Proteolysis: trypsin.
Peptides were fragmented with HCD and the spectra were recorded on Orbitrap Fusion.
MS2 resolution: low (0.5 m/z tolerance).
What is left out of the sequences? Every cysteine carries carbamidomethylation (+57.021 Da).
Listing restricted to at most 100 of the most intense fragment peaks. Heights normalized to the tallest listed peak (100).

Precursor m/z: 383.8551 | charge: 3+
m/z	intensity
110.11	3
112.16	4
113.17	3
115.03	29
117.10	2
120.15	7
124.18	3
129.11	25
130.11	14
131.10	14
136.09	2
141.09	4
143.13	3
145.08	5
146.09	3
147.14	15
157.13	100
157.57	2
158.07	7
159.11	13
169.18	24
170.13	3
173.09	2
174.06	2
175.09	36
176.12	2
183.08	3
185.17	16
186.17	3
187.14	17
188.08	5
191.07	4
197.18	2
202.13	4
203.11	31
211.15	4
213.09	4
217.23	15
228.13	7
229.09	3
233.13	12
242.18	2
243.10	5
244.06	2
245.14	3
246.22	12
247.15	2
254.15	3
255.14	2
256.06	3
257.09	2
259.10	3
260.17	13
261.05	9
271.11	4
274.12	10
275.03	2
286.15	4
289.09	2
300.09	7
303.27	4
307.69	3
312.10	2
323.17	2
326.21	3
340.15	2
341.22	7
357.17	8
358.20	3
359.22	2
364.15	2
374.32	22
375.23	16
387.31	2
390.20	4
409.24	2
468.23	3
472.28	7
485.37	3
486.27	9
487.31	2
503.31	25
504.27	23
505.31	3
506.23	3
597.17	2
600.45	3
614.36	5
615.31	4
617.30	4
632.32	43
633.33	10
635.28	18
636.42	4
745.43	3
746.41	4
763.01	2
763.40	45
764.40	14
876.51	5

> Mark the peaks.
* 129.11 = y1-H2O
* 147.14 = y1
* 175.09 = a2
* 203.11 = b2
* 246.22 = a3
* 274.12 = b3
* 303.27 = y2
* 357.17 = y3-NH3
* 374.32 = y3
* 486.27 = y4-NH3
* 487.31 = y4-NH3 isotope
* 503.31 = y4
* 632.32 = y5
* 633.33 = y5 isotope
* 763.40 = y6
* 764.40 = y6 isotope
* 876.51 = y7

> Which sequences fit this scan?
SDALMEEARK (firm)

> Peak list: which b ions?
b2 and b3.

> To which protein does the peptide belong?
glutamate-1-semialdehyde 2,1-aminomutase (AB1Y20_012004, A0AB34IPD1), residues 39 to 48.

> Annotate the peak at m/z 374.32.
The signal at m/z 374.32 is annotated y3: the last 3 residues (ARK), charge 1+.

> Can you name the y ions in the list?
y1, y2, y3, y4, y5, y6 and y7.